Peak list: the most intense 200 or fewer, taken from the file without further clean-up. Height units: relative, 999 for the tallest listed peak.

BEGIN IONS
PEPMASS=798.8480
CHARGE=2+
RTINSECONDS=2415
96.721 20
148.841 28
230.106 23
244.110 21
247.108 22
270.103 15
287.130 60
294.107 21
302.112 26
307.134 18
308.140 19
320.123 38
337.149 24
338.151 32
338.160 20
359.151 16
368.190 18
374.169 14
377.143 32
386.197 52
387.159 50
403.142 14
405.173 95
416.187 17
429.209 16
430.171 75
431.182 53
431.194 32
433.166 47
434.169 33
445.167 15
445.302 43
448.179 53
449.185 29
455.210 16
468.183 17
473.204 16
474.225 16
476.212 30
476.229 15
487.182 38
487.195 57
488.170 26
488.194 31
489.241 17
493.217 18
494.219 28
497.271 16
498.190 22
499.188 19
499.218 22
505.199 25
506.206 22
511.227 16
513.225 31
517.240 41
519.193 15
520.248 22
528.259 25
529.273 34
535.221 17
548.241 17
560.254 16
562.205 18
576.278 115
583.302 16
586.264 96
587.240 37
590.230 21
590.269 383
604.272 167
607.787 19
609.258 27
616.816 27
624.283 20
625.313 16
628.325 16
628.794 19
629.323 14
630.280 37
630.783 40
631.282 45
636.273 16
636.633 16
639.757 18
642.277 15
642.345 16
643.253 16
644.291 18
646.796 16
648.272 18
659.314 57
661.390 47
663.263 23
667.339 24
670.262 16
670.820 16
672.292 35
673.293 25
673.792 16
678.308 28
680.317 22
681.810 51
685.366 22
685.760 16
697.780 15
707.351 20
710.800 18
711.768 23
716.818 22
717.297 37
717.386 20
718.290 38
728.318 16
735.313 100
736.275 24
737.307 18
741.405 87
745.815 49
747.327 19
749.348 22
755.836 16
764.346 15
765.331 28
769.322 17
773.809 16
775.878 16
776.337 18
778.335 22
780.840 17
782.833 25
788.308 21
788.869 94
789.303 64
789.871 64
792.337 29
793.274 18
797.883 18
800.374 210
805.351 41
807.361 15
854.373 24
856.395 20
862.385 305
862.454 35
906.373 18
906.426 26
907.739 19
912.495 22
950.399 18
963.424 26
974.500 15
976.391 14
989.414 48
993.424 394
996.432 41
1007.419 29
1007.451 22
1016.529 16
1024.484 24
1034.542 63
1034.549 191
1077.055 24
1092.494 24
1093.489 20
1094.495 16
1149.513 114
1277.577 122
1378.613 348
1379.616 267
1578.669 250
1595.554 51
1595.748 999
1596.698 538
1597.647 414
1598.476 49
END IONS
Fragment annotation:
y3 +WC[Carbamidomethyl]K: 493.217
y4 +P: 590.269
y6 +NT: 805.351
y7 +G: 862.385
y8 +M: 993.424
y9 +V: 1092.494
y10 +G: 1149.513
y11 +Q: 1277.577
y12 +T: 1378.613
b3 +SMT: 320.123
b4 +Q: 448.179
b5 +G: 505.199
b6 +V: 604.272
b7 +M: 735.313
b8 +G: 792.337
b9 +N: 906.373
b10 +T: 1007.419
y8-NH3: 976.391
y11-H2O++: 630.280
y11-NH3++: 630.783
b3-H2O: 302.112
b4-H2O: 430.171
b5-H2O: 487.195
b5-NH3: 488.170
b6-H2O: 586.264
b6-NH3: 587.240
b7-H2O: 717.297
b7-NH3: 718.290
b10-H2O: 989.414
a6: 576.278
b4 isotope: 449.185
b5-H2O isotope: 488.194
y11-NH3++ isotope: 631.282
y9 isotope: 1093.489
y9 2nd isotope: 1094.495
y12 isotope: 1379.616
Putative IDs:
1. SMTQGVMGNTPWC[Carbamidomethyl]K	0.99
Mods: carbamidomethylation on C13; Chemical formula: C66H105N19O21S3; Calculated mass: 1595.6895 Da; Mass error: -5.0 ppm; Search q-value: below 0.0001; Observed mass: 1595.681 Da; Order not shown by the fragments: S1-M2, W12-K14

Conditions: Protease for the digest: trypsin.